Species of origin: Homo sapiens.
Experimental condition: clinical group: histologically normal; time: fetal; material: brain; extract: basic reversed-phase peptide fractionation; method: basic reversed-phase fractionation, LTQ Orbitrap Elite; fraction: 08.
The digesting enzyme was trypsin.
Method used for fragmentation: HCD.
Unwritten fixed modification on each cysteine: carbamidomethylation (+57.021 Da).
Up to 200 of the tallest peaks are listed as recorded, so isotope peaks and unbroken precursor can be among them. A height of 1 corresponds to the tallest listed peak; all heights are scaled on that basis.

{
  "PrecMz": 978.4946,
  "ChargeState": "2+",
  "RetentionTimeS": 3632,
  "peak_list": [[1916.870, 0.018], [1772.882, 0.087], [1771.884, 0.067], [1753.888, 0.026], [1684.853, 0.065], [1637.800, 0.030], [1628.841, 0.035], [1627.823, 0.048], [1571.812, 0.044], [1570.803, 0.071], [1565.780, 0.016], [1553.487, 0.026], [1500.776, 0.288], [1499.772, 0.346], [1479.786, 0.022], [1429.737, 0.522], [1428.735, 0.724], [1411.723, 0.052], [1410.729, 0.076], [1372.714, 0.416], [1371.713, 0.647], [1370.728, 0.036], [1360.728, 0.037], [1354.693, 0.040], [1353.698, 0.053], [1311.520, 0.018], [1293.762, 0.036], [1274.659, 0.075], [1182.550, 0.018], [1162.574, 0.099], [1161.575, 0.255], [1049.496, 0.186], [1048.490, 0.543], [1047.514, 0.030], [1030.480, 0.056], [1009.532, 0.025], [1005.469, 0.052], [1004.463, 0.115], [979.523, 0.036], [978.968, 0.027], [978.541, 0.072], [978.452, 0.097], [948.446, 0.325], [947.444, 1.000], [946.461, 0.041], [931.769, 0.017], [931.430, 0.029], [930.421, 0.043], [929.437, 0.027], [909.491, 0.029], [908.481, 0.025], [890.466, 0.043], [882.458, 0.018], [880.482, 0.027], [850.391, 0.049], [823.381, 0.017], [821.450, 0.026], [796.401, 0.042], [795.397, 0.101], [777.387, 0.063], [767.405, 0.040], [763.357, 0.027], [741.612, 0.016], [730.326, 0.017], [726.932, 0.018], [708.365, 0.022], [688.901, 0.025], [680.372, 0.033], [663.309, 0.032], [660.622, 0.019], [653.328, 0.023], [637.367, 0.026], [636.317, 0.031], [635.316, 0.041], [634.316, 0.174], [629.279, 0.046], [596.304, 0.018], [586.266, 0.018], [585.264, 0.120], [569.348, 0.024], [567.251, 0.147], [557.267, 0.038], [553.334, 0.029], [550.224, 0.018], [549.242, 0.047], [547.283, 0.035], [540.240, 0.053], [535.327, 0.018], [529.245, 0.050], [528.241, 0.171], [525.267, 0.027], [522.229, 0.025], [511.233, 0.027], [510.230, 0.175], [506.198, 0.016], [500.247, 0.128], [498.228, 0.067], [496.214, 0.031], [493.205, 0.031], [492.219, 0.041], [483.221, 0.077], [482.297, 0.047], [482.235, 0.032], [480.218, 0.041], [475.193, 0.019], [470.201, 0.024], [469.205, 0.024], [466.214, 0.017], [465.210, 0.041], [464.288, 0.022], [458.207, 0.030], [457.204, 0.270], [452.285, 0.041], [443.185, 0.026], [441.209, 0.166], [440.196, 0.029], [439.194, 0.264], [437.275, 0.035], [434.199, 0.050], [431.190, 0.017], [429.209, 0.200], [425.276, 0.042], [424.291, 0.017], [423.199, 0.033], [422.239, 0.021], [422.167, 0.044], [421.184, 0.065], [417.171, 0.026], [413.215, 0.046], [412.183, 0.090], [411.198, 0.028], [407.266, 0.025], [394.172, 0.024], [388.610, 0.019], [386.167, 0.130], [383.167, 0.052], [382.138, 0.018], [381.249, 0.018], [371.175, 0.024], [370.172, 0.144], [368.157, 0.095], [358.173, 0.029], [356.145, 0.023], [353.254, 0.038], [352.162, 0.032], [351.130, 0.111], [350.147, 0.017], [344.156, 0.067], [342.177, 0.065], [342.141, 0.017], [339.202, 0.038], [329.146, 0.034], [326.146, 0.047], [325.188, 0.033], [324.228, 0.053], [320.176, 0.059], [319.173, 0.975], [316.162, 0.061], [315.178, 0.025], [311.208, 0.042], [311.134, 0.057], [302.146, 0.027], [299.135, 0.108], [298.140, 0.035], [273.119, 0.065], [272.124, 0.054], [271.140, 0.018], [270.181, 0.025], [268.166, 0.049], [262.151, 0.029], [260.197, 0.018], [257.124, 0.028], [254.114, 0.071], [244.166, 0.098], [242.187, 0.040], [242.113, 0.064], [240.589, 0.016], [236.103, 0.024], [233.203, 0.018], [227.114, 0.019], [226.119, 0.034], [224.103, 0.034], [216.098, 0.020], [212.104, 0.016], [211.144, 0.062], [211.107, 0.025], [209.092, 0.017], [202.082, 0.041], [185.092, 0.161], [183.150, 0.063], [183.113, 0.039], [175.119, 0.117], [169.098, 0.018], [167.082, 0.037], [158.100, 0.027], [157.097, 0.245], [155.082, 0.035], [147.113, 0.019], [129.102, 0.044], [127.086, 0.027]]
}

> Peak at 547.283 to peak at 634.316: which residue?
Gap 87.033: serine (S), residue mass 87.032.

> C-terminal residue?
Arginine, R.

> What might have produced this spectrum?
1) SPSGGAAGPLLTPSQ[Deamidated]SLDGSR [90%]

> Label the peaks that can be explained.
127.086 is internal GP-CO, 155.082 is internal GP, 157.097 is a2+, 158.100 is a2+ isotope, 167.082 is b2-H2O+, 175.119 is y1+, 183.150 is internal PL-CO, 185.092 is b2+, 202.082 is internal SGG, 211.144 is internal PL, 224.103 is internal PSG-H2O, 226.119 is internal AGP, 242.113 is internal PSG, 254.114 is b3-H2O+, 257.124 is internal GGAA, 262.151 is y2+, 268.166 is internal GPL, 272.124 is b3+, 273.119 is internal SGGA, 299.135 is internal PSGG, 302.146 is y3-NH3+, 311.134 is b4-H2O+, 319.173 is y3+, 320.176 is y3+ isotope, 324.228 is internal PLL, 329.146 is b4+, 339.202 is internal AGPL, 358.173 is a5+, 368.157 is b5-H2O+, 370.172 is internal PSGGA, 371.175 is internal PSGGA isotope, 381.249 is internal GPLL, 386.167 is b5+, 417.171 is y4-NH3+, 425.276 is internal PLLT, 429.209 is a6+, 434.199 is y4+, 439.194 is b6-H2O+, 440.196 is b6-H2O+ isotope, 441.209 is internal PSGGAA, 457.204 is b6+, 458.207 is b6+ isotope, 500.247 is a7+, 510.230 is b7-H2O+, 511.233 is b7-H2O+ isotope, 528.241 is b7+, 529.245 is b7+ isotope, 547.283 is y5+, 557.267 is a8+, 567.251 is b8-H2O+, 585.264 is b8+, 586.266 is b8+ isotope, 629.279 is internal PSQ[Deamidated]SLD, 634.316 is y6+, 635.316 is y6+ isotope, 636.317 is y6+ 2nd isotope, 763.357 is y7+, 767.405 is a10+, 777.387 is b10-H2O+, 795.397 is b10+, 796.401 is b10+ isotope, 850.391 is y8+, 890.466 is b11-H2O+, 908.481 is b11+, 929.437 is y9-H2O+, 930.421 is y9-NH3+, 931.430 is y9-NH3+ isotope, 947.444 is y9+, 948.446 is y9+ isotope, 1009.532 is b12+, 1030.480 is y10-H2O+, 1048.490 is y10+, 1049.496 is y10+ isotope, 1161.575 is y11+, 1162.574 is y11+ isotope, 1274.659 is y12+, 1353.698 is y13-H2O+, 1354.693 is y13-H2O+ isotope, 1371.713 is y13+, 1372.714 is y13+ isotope, 1410.729 is y14-H2O+, 1411.723 is y14-H2O+ isotope, 1428.735 is y14+, 1429.737 is y14+ isotope, 1499.772 is y15+, 1500.776 is y15+ isotope, 1570.803 is y16+, 1571.812 is y16+ isotope, 1627.823 is y17+, 1637.800 is b18+, 1684.853 is y18+, 1771.884 is y19+, 1772.882 is y19+ isotope

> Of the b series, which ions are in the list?
b2, b3, b4, b5, b6, b7, b8, b10, b11, b12 and b18.

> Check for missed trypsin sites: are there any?
Zero missed sites.

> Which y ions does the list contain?
y1, y2, y3, y4, y5, y6, y7, y8, y9, y10, y11, y12, y13, y14, y15, y16, y17, y18 and y19.